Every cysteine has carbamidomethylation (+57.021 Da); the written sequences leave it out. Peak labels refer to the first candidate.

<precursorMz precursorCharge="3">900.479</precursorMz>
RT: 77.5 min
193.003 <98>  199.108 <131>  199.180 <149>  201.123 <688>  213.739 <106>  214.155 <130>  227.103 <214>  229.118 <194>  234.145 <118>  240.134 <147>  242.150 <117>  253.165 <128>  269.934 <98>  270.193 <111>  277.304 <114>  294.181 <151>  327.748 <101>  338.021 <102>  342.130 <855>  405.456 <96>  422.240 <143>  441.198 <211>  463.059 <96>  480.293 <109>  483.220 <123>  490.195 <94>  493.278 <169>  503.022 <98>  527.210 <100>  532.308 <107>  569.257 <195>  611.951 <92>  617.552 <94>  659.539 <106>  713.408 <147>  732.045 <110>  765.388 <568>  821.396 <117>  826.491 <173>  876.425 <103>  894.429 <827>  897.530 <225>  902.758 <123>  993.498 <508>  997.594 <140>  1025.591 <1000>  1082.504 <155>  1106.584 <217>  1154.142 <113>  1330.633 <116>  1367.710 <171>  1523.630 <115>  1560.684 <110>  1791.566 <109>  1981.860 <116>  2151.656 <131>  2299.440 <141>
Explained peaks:
294.181  y2
422.240  y3
493.278  y4
765.388  y7
894.429  y8
993.498  y9
1106.584  y10
270.193  b2
713.408  b6
826.491  b7
897.530  b8
1025.591  b9
876.425  y8-H2O
253.165  b2-NH3
997.594  a9
199.108  int(PE-CO)
201.123  int(VE-CO)
214.155  int(QI-CO)
227.103  int(PE)
229.118  int(VE)
242.150  int(QI)
342.130  int(PED)
441.198  int(PEDV)
569.257  int(PEDVQ)
Peptide call: LRAPQFIAQPEDVQIVEGSQAQFK, high, 99%
Share of listed intensity explained: 66%; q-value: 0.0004; Measured neutral mass: 2698.415 Da

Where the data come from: The digestion used trypsin. Which instrument? Q Exactive.